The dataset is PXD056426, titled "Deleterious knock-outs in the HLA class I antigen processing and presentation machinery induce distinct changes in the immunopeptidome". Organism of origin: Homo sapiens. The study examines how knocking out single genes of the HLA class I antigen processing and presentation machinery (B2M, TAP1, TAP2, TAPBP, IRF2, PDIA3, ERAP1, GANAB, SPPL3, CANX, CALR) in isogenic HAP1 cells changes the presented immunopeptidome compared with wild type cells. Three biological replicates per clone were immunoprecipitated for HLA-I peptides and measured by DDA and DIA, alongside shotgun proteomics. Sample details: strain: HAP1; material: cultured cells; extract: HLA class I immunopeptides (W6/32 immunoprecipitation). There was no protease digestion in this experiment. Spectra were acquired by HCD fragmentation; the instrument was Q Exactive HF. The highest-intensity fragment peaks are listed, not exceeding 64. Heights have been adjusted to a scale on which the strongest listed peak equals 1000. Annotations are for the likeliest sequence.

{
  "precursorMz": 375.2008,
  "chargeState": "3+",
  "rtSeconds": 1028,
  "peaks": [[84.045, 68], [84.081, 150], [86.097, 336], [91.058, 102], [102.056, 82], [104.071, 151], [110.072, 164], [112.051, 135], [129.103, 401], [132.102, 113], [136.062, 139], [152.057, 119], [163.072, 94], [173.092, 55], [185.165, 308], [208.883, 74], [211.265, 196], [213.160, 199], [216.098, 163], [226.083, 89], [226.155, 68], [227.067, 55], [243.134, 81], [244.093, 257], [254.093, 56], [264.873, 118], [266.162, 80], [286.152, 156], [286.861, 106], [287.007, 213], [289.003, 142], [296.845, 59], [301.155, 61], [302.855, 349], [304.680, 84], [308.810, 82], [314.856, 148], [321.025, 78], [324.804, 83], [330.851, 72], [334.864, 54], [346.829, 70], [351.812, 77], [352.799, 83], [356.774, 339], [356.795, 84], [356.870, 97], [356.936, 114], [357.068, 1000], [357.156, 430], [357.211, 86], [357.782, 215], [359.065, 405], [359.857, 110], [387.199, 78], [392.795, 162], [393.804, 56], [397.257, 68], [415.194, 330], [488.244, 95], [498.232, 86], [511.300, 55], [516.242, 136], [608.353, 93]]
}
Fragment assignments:
m/z 84.045: immonium E-18
m/z 84.081: immonium K-17
m/z 86.097: immonium L/I
m/z 102.056: immonium E
m/z 110.072: immonium H
m/z 132.102: y1
m/z 286.152: b2
m/z 304.680: y5(2+)
m/z 387.199: a3
m/z 397.257: y3
m/z 415.194: b3
m/z 488.244: a4
m/z 498.232: b4-18
m/z 511.300: y4
m/z 516.242: b4
m/z 608.353: y5
Assignment: REETPNHKL, almost certain
Modifications: none; Calculated mass: 1122.5782 Da; Error: +2.1 ppm; Share of listed intensity explained: 21%; Backbone bonds with an ion: 6 of 8; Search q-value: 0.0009; Neutral mass: 1122.581 Da